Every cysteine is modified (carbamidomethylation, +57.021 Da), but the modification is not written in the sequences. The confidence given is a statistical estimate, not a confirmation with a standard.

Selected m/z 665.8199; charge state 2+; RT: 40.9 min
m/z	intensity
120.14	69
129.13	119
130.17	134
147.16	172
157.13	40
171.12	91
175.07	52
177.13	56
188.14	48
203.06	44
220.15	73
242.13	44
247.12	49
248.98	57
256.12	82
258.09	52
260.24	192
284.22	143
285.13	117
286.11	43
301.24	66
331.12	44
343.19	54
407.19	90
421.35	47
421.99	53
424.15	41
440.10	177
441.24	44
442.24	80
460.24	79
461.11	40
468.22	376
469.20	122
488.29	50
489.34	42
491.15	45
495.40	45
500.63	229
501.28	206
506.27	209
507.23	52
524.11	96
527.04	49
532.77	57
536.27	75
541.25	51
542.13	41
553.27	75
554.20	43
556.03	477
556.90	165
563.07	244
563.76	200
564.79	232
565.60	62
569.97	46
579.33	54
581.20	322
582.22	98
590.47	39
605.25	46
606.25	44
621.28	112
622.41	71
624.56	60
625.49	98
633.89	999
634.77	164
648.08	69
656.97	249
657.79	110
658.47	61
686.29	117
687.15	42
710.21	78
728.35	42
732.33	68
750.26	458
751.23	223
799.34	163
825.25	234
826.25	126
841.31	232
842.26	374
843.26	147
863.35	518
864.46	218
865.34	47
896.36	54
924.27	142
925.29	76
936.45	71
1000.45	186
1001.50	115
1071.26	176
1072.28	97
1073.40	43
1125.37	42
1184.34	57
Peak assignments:
147.16	y1
260.24	y2
407.19	y3
506.27	y4
621.28	y5
750.26	y6
863.35	y7
1000.45	y8
500.63	y8 2+
564.79	y9 2+
203.06	b2
331.12	b3
468.22	b4
581.20	b5
710.21	b6
825.25	b7
924.27	b8
1071.26	b9
1184.34	b10
129.13	y1-H2O
242.13	y2-H2O
488.29	y4-H2O
732.33	y6-H2O
563.07	b5-H2O
175.07	a2
440.10	a4
896.36	a8
656.97	precursor-H2O 2+
469.20	b4 isotope
507.23	y4 isotope
582.22	b5 isotope
751.23	y6 isotope
826.25	b7 isotope
864.46	y7 isotope
925.29	b8 isotope
1001.50	y8 isotope
1072.28	b9 isotope
Peptide: SDQHIEDVM(+15.99)LK (99%)
Modifications: oxidation on M9
Calculated mass: 1329.6235 Da
Error: +1.3 ppm
Bonds covered: 9 of 10
From protein: Collagen type IX alpha 2 chain (COL9A2, A0A4X1VU67)
Residues: 649-659
Protein's organism: Sus scrofa
Stretches of unproven order: S1-D2

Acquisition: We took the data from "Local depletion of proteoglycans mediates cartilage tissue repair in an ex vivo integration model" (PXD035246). Material from Sus scrofa domesticus was analysed. Explants homogenized in Tris with inhibitors, reduced with DTT, alkylated with iodoacetamide, GuHCl resuspension, trypsin digestion, C18 SPE; nanoLC on 50 cm EASY-Spray C18, 60 min gradient, Orbitrap Fusion Lumos DDA with CID ion-trap MS2. Conditions of this sample: material: articular cartilage explant; medium: SILAC DMEM with 10% dialyzed FBS, heavy arginine and lysine. The enzyme used for digestion was trypsin. Spectra were recorded on Orbitrap Fusion Lumos using HCD fragmentation. Expect fragment mass errors of up to 0.5 m/z.